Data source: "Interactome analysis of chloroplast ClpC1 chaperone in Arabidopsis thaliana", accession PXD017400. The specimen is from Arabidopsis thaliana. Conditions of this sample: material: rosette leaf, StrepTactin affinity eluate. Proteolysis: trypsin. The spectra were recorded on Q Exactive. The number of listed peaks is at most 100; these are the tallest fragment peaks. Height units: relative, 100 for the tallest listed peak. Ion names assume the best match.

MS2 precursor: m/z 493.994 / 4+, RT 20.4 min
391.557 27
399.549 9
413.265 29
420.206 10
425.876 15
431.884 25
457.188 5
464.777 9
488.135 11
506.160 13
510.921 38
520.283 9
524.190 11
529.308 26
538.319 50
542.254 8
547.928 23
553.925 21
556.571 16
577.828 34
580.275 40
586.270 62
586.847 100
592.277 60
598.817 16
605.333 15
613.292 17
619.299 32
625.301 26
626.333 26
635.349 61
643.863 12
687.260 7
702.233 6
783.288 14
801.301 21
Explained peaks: no assignments
Interpretation: no reliable match
Observed mass: 1971.947 Da